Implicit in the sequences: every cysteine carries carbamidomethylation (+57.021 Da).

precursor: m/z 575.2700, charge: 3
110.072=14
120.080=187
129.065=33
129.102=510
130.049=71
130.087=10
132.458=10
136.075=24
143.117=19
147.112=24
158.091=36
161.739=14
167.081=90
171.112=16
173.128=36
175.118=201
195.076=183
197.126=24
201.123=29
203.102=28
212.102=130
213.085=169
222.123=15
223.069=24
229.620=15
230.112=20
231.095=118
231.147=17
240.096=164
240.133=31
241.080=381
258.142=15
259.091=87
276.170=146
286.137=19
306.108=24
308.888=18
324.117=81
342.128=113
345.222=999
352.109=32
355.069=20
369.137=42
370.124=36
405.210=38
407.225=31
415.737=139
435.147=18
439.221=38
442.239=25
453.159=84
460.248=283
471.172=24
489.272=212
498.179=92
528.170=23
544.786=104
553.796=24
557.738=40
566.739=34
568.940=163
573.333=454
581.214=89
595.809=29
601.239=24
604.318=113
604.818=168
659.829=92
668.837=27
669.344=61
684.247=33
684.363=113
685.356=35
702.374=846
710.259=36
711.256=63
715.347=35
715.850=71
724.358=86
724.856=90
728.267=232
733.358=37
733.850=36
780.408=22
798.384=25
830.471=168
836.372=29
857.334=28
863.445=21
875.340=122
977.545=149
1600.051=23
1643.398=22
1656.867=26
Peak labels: y1 = 175.12 | y3 = 345.22 | y4 = 460.25 | y5 = 573.33 | y6 = 702.37 | y7 = 830.47 | y7^2+ = 415.74 | y8 = 977.55 | y8^2+ = 489.27 | y9^2+ = 553.80 | y10^2+ = 604.32 | y11^2+ = 668.84 | y12^2+ = 733.36 | y1-17 = 158.09 | y4-18 = 442.24 | y6-18 = 684.36 | y7-17^2+ = 407.23 | y9-18^2+ = 544.79 | y10-17^2+ = 595.81 | y11-18^2+ = 659.83 | y12-18^2+ = 724.36 | b2-18 = 240.10 | b2-17 = 241.08 | b3-18 = 369.14 | b3-17 = 370.12 | b4-18 = 498.18 | b6-18 = 728.27 | b7-18 = 875.34 | b9-18^2+ = 566.74 | a2 = 230.11 | parent-18^3+ = 568.94 | internal GL-28 = 143.12 | internal GL = 171.11 | internal ET-28 = 203.10 | internal ET-18 = 213.09 | internal ET = 231.10 | internal KE-18 = 240.13 | internal KE = 258.14 | internal EE = 259.09 | internal FK = 276.17 | internal LDG = 286.14 | internal EFK = 405.21 | immonium F = 120.08 | y10^2+ iso1 = 604.82 | y11^2+ iso1 = 669.34 | y12-18^2+ iso1 = 724.86
Rank 1: QEEETEFKELDGLR isolated at M+1
Match probability: 90%
Elemental formula: C73H115N19O29 | Calculated mass: 1721.8108 Da | Intensity explained: 73% | Taxon: Homo sapiens | Stretches of unproven order: Q1-E2, G12-L13

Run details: Sample: Homo sapiens. Fragmentation was done with HCD.